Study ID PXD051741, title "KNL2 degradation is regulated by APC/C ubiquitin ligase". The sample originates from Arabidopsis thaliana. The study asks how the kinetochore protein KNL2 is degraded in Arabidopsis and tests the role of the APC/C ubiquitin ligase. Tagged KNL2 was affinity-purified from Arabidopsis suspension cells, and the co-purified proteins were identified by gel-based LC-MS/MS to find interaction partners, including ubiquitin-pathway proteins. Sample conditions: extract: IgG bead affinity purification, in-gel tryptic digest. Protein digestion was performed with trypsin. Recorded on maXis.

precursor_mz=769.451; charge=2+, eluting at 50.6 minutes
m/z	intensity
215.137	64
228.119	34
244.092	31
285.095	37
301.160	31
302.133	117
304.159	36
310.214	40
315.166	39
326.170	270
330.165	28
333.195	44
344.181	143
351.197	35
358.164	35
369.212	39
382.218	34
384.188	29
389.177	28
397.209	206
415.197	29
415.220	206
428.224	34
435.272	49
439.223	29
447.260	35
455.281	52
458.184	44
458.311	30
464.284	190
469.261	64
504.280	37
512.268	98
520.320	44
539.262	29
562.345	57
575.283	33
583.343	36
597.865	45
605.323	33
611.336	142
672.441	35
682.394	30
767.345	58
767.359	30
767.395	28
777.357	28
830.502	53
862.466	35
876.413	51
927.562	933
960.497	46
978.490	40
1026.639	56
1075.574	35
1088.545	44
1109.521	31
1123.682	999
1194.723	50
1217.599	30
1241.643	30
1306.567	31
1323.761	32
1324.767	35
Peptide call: LTEAPVPGTTLGILR (confidence 0.95)
Monoisotopic mass: 1536.8875 Da
Bonds covered: 8 of 14
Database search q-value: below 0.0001
Neutral mass: 1536.887 Da
Residues the ladder does not order: L1-T2, G8-T9, T10-L11, G12-R15
Peaks accounted for:
| m/z | ion |
|---|---|
| 1123.682 | y(11) |
| 927.562 | y(9) |
| 326.170 | b(3)-18 |
| 397.209 | b(4)-18 |
| 415.220 | b(4) |
| 464.284 | y(9)^2+ |
| 344.181 | b(3) |
| 611.336 | b(6) |
| 302.133 | TEA internal |
| 512.268 | b(5) |
| 215.137 | b(2) |
| 562.345 | y(11)^2+ |
| 1026.639 | y(10) |
| 830.502 | y(8) |
| 455.281 | y(9)-18^2+ |
| 1194.723 | y(12) |
| 597.865 | y(12)^2+ |
| 583.343 | a(6) |
| 1324.767 | y(13) M+1 |
| 672.441 | y(6) |
| 1323.761 | y(13) |
| 458.311 | y(4) |